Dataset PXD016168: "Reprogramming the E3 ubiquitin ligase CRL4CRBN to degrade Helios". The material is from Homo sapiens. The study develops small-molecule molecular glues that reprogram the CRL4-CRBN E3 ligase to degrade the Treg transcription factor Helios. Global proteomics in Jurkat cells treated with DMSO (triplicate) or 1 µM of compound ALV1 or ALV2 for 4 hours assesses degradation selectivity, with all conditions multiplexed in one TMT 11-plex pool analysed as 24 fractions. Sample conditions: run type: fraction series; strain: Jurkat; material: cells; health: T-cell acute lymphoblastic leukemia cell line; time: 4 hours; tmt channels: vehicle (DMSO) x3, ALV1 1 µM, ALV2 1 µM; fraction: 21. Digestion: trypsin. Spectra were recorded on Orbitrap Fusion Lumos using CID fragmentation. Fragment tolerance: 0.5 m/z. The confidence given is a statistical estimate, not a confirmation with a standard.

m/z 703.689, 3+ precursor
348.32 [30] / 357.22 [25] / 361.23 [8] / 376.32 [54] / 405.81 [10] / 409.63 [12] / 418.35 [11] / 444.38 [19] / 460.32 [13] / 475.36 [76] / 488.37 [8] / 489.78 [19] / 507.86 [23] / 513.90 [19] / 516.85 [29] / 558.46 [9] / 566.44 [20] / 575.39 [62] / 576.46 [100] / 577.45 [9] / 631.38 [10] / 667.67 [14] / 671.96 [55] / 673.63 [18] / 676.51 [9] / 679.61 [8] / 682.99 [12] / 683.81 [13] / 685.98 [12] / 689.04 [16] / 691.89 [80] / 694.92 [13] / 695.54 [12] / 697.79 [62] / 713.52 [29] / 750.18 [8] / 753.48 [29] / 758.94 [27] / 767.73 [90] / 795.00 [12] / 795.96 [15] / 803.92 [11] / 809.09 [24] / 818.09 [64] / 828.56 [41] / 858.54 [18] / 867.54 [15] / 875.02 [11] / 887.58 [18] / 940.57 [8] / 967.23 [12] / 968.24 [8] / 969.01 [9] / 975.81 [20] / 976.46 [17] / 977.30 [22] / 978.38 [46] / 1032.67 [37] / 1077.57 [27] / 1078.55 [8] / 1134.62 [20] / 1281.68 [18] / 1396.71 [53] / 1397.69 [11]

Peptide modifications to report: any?
Yes. On the peptide: a TMT 6/10/11-plex tag on the N-terminus, carbamidomethylation on C6 and a TMT 6/10/11-plex tag on K14.

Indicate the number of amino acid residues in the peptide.
Peptide length = 14 residues.

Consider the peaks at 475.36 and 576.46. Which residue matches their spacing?
Observed difference: 101.10. Matching residue: threonine (T). Residue mass: 101.05.

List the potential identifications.
#1 [TMT6plex]-MVDENC[Carbamidomethyl]VGFDHTVK[TMT6plex] (secure, 99%)

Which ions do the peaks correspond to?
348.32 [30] none / 357.22 [25] none / 361.23 [8] b1+ / 376.32 [54] y1+ / 405.81 [10] none / 409.63 [12] none / 418.35 [11] none / 444.38 [19] none / 460.32 [13] b2+ / 475.36 [76] y2+ / 488.37 [8] y6++ / 489.78 [19] none / 507.86 [23] y7-H2O++ / 513.90 [19] none / 516.85 [29] y7++ / 558.46 [9] y3-H2O+ / 566.44 [20] y8++ / 575.39 [62] b3+ / 576.46 [100] y3+ / 577.45 [9] y3+ 13C / 631.38 [10] none / 667.67 [14] none / 671.96 [55] none / 673.63 [18] none / 676.51 [9] none / 679.61 [8] none / 682.99 [12] none / 683.81 [13] none / 685.98 [12] none / 689.04 [16] none / 691.89 [80] none / 694.92 [13] none / 695.54 [12] y4-H2O+ / 697.79 [62] p-H2O+++ / 713.52 [29] y4+ / 750.18 [8] none / 753.48 [29] none / 758.94 [27] none / 767.73 [90] b11++ or y11++ / 795.00 [12] none / 795.96 [15] none / 803.92 [11] none / 809.09 [24] b12-H2O++ / 818.09 [64] b12++ / 828.56 [41] y5+ / 858.54 [18] b13-H2O++ / 867.54 [15] b13++ / 875.02 [11] y13++ / 887.58 [18] none / 940.57 [8] none / 967.23 [12] none / 968.24 [8] none / 969.01 [9] none / 975.81 [20] none / 976.46 [17] none / 977.30 [22] none / 978.38 [46] b6+ / 1032.67 [37] y7+ / 1077.57 [27] b7+ / 1078.55 [8] b7+ 13C / 1134.62 [20] b8+ / 1281.68 [18] b9+ / 1396.71 [53] b10+ / 1397.69 [11] b10+ 13C

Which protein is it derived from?
Multifunctional protein CAD (CAD, P27708), residues 782 to 795.